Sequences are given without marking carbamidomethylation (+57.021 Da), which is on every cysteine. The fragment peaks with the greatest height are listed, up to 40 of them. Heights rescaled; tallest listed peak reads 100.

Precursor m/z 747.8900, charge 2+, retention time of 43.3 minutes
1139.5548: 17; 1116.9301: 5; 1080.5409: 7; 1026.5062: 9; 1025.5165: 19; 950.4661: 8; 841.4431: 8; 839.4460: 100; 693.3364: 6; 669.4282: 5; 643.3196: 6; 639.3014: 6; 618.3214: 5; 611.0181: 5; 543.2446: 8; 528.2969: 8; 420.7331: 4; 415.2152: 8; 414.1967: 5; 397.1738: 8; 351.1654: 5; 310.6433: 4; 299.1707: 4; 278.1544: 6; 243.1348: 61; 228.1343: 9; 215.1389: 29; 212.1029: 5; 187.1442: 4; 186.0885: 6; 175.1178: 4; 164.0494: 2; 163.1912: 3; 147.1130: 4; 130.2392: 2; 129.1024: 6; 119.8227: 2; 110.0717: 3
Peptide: IELNGEPVDLHMK
How sure: 90%
PTMs: none; Molecular formula: C65H107N17O21S; Mass error: +7.1 ppm; Explained intensity: 72%; Bonds covered: 9 of 12; Protein match: Phosphatidate phosphatase LPIN3 (LPIN3, Q9BQK8); Protein's organism: Homo sapiens; Residues the ladder does not order: I1-E2, G5-E6, P7-V8
Interpreted peaks: 110.07 imm. H | 129.10 y_1-18 | 147.11 y_1 | 215.14 a_2 | 228.13 int. LN | 243.13 b_2 | 278.15 y_2 | 414.20 int. ELNG | 415.22 y_3 | 528.30 y_4 | 639.30 b_6-17 | 643.32 y_5 | 693.34 int. PVDLHM | 839.45 y_7 | 1025.52 y_9 | 1139.55 y_10

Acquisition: Sample source (organism): Homo sapiens. Fragmentation used: HCD.